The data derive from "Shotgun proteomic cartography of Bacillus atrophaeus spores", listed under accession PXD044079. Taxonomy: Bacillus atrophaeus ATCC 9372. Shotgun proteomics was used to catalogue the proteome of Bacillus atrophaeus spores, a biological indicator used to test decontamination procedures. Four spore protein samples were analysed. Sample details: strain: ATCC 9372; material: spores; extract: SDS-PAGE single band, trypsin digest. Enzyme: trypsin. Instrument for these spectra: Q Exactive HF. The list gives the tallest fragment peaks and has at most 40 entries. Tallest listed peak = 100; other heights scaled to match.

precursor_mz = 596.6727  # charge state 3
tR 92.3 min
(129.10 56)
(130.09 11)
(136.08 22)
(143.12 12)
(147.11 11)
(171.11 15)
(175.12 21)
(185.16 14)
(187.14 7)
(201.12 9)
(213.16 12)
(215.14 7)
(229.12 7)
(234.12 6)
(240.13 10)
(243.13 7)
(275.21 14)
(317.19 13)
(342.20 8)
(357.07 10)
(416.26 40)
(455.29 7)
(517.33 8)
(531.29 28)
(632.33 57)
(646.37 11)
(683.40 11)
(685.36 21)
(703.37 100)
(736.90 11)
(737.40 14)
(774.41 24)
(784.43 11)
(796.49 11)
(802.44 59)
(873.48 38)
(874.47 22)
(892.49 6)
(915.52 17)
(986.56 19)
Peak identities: 143.12 (VA-28 internal), 171.11 (VA internal), 175.12 (y1), 185.16 (VL-28 internal), 201.12 (EV-28 internal), 213.16 (VL internal), 215.14 (IE-28 internal), 229.12 (EV internal), 243.13 (IE internal), 317.19 (y3), 342.20 (IEV internal), 416.26 (y4), 531.29 (y5), 632.33 (y6), 685.36 (y7-18), 703.37 (y7), 774.41 (b7), 784.43 (y8-18), 802.44 (y8), 873.48 (b8), 915.52 (y9), 986.56 (b9)
Interpretation: FKQGAIEVLVATDVAAR
P(correct): 98%
Formula: C80H134N22O24
Precursor mass error: +1.2 ppm
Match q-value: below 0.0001
Species: Bacillus atrophaeus
Order not fixed by the main ion series: F1-E7